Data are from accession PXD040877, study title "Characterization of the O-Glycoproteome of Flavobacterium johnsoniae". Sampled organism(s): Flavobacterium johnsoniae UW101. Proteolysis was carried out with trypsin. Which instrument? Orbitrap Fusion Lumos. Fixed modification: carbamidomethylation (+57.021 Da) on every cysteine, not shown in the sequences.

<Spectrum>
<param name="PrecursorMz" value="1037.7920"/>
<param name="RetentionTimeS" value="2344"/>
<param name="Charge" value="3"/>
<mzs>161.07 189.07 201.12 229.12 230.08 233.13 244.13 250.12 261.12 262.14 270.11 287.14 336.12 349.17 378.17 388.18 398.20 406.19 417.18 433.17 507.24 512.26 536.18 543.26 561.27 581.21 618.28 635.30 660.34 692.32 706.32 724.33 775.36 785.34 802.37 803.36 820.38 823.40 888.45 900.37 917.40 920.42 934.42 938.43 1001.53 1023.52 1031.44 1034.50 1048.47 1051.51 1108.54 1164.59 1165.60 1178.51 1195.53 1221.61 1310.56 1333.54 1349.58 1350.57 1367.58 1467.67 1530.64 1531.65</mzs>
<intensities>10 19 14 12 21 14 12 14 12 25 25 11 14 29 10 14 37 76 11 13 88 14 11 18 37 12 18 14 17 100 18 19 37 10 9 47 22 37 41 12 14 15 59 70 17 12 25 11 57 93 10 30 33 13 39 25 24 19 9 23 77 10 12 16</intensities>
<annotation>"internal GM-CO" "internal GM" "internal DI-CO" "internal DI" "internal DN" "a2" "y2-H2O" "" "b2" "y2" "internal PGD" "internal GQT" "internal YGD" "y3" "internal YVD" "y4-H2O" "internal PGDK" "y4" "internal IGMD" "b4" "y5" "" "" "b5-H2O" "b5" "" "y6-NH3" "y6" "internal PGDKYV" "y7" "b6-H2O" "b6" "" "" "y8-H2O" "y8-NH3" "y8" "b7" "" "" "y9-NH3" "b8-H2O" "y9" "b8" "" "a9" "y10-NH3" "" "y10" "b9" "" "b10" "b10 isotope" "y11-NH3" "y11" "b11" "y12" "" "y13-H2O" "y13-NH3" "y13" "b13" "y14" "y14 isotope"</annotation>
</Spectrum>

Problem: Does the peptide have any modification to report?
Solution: Nope.

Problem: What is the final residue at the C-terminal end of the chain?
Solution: Lysine, written K.

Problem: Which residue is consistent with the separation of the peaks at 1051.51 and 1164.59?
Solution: The spacing comes out at 113.08. That corresponds to leucine or isoleucine (L/I), residue mass 113.08.

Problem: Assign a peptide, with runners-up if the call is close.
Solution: YPGDKYVDIIGMDNYGDFNNQGQTGSDK [high, 99%]

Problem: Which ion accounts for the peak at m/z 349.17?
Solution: m/z 349.17 is assigned as y3, that is, the last 3 residues (SDK), charge 1+.